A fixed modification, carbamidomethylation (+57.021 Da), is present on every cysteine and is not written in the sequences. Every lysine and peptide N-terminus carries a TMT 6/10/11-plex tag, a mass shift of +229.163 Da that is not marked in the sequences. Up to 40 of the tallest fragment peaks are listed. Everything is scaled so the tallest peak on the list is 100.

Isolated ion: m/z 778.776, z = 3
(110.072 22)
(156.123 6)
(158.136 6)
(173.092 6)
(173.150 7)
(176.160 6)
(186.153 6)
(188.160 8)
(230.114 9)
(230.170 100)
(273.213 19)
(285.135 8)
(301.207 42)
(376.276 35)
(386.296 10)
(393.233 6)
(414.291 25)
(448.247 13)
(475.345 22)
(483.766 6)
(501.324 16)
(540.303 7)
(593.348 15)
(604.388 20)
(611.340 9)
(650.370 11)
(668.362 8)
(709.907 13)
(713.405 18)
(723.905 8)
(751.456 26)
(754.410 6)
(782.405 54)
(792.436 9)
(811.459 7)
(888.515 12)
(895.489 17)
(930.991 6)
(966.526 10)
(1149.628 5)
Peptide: AISPDKDNFHFEVK, firm
Modifications: only the fixed ones
Theoretical neutral mass: 2333.2988 Da
Share of listed intensity explained: 67%
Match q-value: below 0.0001
Protein: NAD(P) transhydrogenase, mitochondrial (Nnt, Q61941)
Stretches of unproven order: P4-D5, K6-D7
Fragment assignments: imm. H 110.072 | intact tag 230.170 | a1 273.213 | internal-FH 285.135 | b1 301.207 | y1 376.276 | a2 386.296 | b2 414.291 | y2 475.345 | b3 501.324 | b7++ 593.348 | y3 604.388 | b8++ 650.370 | b5 713.405 | b9++ 723.905 | y4 751.456 | b10++ 792.436 | y9++ 811.459 | y5 888.515 | y7 1149.628

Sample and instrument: Organism(s): Mus musculus. Conditions of this sample: material: skeletal muscle. Protein digestion was performed with trypsin. Acquisition was done on Q Exactive HF.